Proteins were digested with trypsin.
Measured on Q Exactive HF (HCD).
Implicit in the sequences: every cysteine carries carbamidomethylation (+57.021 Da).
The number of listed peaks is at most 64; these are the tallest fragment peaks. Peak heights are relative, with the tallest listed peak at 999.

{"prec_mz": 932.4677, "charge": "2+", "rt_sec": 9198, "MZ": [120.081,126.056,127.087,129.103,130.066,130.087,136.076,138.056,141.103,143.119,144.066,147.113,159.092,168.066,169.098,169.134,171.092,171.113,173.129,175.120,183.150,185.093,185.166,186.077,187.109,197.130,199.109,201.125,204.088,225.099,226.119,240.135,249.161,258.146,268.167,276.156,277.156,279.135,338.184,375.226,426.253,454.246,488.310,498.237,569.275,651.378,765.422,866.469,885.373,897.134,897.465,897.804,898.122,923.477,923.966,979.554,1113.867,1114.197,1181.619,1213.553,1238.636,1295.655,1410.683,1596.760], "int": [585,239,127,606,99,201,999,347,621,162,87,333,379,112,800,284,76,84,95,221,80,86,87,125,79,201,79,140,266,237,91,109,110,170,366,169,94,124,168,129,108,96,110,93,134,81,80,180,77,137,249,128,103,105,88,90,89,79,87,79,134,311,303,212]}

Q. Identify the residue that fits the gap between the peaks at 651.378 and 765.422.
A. It works out to 114.044, which fits asparagine (N) (residue mass 114.043).

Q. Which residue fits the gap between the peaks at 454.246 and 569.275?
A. The distance between the peaks is 115.029, which fits the residue mass of aspartate (D), 115.027.

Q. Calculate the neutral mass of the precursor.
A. Subtract 1.00728 from the m/z and multiply the result by 2: 1862.921 Da.

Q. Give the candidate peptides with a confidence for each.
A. {"APVWDGGSDITNYLVEK": 0.99}

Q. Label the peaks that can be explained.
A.
m/z 129.103: y1-H2O
m/z 130.087: y1-NH3
m/z 136.076: immonium Y
m/z 141.103: a2
m/z 147.113: y1
m/z 159.092: immonium W
m/z 169.098: b2
m/z 169.134: int(PV-CO)
m/z 197.130: int(PV)
m/z 249.161: int(YL-CO)
m/z 258.146: y2-H2O
m/z 268.167: b3
m/z 276.156: y2
m/z 277.156: int(YL)
m/z 375.226: y3
m/z 426.253: a4
m/z 454.246: b4
m/z 488.310: y4
m/z 498.237: int(PVWD)
m/z 569.275: b5
m/z 651.378: y5
m/z 765.422: y6
m/z 866.469: y7
m/z 885.373: b9
m/z 979.554: y8
m/z 1181.619: y10
m/z 1213.553: b12
m/z 1238.636: y11
m/z 1295.655: y12
m/z 1410.683: y13
m/z 1596.760: y14

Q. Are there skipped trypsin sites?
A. It has none.

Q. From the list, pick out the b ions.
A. b2, b3, b4, b5, b9 and b12.

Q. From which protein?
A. Hemolin (A0A8R2M820), residues 8812 to 8828 (shared; other genes: 1).